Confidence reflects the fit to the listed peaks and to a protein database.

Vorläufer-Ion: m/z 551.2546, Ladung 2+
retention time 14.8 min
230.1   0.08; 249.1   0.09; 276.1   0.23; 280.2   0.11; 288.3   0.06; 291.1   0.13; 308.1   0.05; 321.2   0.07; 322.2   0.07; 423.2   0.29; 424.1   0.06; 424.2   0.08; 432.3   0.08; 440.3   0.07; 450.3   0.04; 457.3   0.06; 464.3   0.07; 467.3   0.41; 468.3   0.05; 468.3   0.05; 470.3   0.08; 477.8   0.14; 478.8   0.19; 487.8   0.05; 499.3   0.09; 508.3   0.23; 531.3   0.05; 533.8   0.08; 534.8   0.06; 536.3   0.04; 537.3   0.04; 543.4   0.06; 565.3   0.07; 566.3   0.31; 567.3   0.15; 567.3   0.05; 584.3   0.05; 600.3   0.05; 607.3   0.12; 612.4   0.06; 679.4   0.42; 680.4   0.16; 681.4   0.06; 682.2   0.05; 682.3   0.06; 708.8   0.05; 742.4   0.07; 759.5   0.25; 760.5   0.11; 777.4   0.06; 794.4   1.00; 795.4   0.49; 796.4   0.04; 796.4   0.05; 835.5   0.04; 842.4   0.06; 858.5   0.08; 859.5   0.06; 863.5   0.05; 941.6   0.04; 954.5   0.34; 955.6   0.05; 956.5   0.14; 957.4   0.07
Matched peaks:
467.3 → y3 +EYR
566.3 → y4 +V
679.4 → y5 +L
794.4 → y6 +D
954.5 → y7 +C[+57.0215]
477.8 → y7(2+)
308.1 → b2 +FC[+57.0215]
423.2 → b3 +D
536.3 → b4 +L
321.2 → y2-17
450.3 → y3-17
777.4 → y6-17
291.1 → b2-17
280.2 → a2
508.3 → a4
607.3 → a5
424.1 → b3 13C
468.3 → y3 13C
567.3 → y4 13C
680.4 → y5 13C
795.4 → y6 13C
955.6 → y7 13C
Sequence: FC[+57.0215]DLVEYR
Match probability: 99%
PTMs: carbamidomethylation on C2 | Calculated mass: 1100.4961 Da | Precursor error: -1.3 ppm | Share of listed intensity explained: 60% | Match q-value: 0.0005 | Protein: N-acetyltransferase SLI1 (SLI1, P53304) | Residues: 77-84 | Precursor neutral mass: 1100.495 Da | Residues the ladder does not order: E6-R8

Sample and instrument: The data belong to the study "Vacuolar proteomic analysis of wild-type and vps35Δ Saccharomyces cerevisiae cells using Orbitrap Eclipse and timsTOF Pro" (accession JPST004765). The sample is from Saccharomyces cerevisiae. Sample conditions: strain: BY4741; material: isolated vacuoles; genotype: vps35 deletion; time: stationary phase. Proteins were subjected to digestion with trypsin. MS2 resolution: low (0.5 m/z tolerance).